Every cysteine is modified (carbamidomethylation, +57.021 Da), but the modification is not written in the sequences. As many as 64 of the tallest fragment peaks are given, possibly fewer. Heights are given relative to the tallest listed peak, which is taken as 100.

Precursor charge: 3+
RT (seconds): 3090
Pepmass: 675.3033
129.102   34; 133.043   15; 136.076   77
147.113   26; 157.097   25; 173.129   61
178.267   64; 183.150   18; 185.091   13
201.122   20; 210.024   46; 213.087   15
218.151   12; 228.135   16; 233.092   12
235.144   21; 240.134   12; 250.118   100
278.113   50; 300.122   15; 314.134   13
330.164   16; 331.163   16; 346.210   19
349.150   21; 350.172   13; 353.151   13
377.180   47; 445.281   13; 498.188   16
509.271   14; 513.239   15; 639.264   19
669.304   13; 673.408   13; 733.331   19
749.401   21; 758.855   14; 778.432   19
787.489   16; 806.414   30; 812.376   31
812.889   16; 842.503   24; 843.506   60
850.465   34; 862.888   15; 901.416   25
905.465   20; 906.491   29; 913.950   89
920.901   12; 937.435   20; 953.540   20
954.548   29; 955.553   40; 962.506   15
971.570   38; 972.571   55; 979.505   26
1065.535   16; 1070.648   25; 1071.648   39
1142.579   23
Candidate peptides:
- SPDTSAYCYETMEKITK [very high]
Elemental formula: C86H134N20O32S2; Calculated monoisotopic mass: 2022.8914 Da; Mass error: -1.7 ppm; Explained intensity: 21%; Species: Mus musculus; Neutral mass: 2022.888 Da
Assignments: y1+ = 147.113 | y7+ = 850.465 | y8+ = 979.505 | y9+ = 1142.579 | y11++ = 733.331 | y13++ = 812.376 | y14++ = 862.888 | b2+ = 185.091 | b3+ = 300.122 | y1-H2O+ = 129.102 | a2+ = 157.097 | precursor-H2O+++ = 669.304 | immonium C(cam) = 133.043 | immonium Y = 136.076

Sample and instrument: The analysed material came from Mus musculus. Recorded for this sample: material: brain; time: adult; extract: 80S ribosome (monosome) proteins. Digestion: trypsin. For these measurements the instrument was Orbitrap Fusion Lumos and fragmentation was done by HCD.